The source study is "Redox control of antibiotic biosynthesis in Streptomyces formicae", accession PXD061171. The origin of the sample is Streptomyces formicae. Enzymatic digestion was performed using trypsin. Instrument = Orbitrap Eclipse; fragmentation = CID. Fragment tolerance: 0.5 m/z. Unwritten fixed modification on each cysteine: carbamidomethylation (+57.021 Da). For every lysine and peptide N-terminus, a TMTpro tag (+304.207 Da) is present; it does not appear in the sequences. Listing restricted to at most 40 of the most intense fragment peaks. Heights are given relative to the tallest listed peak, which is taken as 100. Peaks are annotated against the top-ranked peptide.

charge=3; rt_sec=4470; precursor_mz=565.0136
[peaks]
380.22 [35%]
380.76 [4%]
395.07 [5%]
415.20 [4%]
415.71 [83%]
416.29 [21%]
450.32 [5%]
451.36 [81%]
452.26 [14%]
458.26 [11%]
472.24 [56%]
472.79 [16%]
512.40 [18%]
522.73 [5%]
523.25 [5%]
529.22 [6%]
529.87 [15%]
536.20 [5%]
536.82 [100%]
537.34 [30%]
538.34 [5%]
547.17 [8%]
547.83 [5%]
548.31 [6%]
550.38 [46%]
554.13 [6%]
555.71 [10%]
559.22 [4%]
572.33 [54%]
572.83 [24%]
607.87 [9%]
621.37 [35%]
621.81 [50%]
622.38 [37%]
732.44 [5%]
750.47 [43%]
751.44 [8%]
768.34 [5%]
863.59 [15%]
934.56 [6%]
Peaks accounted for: 451.36 y1 | 550.38 y2 | 750.47 y4 | 863.59 y5 | 934.56 y6 | 622.38 b3 | 380.22 b4^2 | 415.71 b5^2 | 472.24 b6^2 | 572.33 b8^2 | 732.44 y4-H2O | 536.82 b7^2 or y7^2 | 621.37 y3 or y9^2 | 751.44 y4+i
Candidate: FGLHAIEAVK [0.99]
Mods: only the fixed ones
Theoretical neutral mass: 1692.0220 Da
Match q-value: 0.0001
Source protein: Pyrophosphate--fructose 6-phosphate 1-phosphotransferase (pfp, A0A291Q5P3)
Neutral mass: 1692.019 Da